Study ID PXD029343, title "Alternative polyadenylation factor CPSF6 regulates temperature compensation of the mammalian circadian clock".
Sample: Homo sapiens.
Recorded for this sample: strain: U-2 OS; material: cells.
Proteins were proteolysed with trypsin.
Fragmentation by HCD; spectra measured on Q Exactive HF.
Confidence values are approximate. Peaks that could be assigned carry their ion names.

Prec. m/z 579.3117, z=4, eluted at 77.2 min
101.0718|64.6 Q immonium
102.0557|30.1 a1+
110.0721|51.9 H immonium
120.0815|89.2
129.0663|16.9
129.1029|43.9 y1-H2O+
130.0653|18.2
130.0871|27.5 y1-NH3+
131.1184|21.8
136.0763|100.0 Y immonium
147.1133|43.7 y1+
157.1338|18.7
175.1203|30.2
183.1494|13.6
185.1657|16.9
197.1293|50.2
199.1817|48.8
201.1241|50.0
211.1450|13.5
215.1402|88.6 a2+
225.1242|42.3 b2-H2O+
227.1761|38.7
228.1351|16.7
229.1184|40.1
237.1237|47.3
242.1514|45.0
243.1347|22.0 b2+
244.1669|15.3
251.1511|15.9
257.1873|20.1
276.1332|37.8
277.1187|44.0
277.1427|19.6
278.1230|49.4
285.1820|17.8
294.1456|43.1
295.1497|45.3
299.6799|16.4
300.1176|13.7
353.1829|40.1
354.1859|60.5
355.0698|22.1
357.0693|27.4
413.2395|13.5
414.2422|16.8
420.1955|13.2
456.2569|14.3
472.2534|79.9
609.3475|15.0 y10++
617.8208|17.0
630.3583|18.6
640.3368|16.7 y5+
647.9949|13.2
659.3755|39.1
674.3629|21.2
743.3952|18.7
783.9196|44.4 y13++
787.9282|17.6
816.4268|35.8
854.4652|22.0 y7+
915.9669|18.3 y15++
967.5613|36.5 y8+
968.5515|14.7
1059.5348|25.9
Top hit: EILQTYGYEHILTLHNLEK [90%]
Monoisotopic mass: 2313.2005 Da
Precursor mass error: +7.4 ppm
Share of listed intensity explained: 32%
Protein's organism: Homo sapiens
Precursor neutral mass: 2313.218 Da